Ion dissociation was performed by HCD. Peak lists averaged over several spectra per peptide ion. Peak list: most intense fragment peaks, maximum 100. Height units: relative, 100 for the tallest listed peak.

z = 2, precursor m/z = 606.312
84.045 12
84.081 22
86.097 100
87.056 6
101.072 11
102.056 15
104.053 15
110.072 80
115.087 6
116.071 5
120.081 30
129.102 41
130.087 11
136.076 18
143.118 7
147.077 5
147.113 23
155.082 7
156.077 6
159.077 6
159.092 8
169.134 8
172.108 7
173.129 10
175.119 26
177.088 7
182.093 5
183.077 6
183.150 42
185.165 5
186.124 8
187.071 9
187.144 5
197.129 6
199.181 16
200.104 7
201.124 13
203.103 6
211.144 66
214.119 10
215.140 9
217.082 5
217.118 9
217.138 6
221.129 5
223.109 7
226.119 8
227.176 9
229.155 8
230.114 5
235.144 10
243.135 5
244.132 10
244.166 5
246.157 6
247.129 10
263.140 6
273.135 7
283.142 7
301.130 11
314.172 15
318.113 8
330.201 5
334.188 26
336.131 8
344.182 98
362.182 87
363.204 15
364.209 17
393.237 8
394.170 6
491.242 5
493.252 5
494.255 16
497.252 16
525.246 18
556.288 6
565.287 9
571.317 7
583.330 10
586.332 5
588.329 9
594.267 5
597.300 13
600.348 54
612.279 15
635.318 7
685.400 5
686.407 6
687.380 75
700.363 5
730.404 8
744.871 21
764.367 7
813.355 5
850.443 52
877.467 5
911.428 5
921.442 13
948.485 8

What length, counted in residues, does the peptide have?
Length: 11 residues.

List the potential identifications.
E(pyro)LHYSPSAVAR, 99%

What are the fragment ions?
ion	m/z
a1	84.045
Imm-L/I	86.097
Imm-H	110.072
Imm-Y	136.076
internal SA	159.077
y1	175.119
a2	197.129
y2	246.157
internal HY-CO	273.135
internal HY	301.130
a3	334.188
b3	362.182
y9^2	494.255
a4	497.252
b4	525.246
b5-H2O	594.267
y6	600.348
b5	612.279
y7	687.380
y8	850.443